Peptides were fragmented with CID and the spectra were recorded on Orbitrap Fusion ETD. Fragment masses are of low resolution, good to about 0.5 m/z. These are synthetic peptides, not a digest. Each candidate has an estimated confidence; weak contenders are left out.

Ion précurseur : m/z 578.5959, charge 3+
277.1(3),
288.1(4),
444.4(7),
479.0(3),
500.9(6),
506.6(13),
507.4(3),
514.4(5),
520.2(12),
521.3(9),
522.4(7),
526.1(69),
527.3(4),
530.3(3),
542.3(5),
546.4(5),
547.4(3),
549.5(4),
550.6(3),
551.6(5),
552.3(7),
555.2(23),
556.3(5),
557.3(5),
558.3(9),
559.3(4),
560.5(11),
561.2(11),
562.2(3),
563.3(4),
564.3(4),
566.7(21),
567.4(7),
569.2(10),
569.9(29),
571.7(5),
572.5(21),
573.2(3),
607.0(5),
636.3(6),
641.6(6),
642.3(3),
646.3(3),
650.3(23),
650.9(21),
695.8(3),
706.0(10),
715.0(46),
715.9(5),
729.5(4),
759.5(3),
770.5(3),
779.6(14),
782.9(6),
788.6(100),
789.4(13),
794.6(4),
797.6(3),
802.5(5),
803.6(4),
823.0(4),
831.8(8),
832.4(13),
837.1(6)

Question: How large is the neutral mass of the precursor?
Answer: Mass (neutral) 1732.766 Da, computed as (m/z − 1.00728) × 3.

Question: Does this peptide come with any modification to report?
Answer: No modification to report.

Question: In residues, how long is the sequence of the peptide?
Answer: 15 residues long.

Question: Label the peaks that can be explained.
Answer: 770.5 = y6, 650.3 = y11++, 715.0 = y12++, 788.6 = y13++, 526.1 = y13+++, 555.2 = y14+++, 706.0 = y12-H2O++, 779.6 = b7 or y13-H2O++

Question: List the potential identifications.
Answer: {"ASFESEQANKDHNEK": "very strong"}

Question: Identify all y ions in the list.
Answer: y6, y11, y12, y13 and y14.

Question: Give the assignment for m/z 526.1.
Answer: The peak at m/z 526.1 is assigned to y13+++, which represents the last 13 residues (FESEQANKDHNEK), charge 3+.